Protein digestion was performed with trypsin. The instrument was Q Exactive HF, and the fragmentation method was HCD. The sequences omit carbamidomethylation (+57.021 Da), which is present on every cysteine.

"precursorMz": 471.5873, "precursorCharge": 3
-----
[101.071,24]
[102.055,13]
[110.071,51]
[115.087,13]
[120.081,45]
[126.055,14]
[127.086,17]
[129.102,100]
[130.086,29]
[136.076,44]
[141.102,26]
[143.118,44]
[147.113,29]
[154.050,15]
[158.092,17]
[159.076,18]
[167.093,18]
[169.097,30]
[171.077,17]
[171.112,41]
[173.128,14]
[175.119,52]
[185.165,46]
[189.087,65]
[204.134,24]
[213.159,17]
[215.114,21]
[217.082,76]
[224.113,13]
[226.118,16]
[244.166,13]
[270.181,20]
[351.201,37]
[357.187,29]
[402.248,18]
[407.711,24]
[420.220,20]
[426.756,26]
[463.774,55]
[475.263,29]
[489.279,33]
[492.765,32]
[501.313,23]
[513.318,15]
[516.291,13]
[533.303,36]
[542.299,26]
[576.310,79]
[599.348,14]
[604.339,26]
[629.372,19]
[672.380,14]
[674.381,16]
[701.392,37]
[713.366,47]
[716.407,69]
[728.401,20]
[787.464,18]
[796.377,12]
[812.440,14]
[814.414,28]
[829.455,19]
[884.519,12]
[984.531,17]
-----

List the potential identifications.
SEIVGLTHSGAVSR (99%)

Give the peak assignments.
102.055 imm E, 110.071 imm H, 158.092 y1-NH3, 175.119 y1, 189.087 a2, 217.082 b2, 270.181 int. IVG, 357.187 y7++, 407.711 y8++, 489.279 y5, 492.765 y10++, 542.299 y11++, 576.310 y6, 713.366 y7, 814.414 y8, 984.531 y10

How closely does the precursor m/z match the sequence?
Calculated m/z 471.5879 implies an error of -1.3 ppm.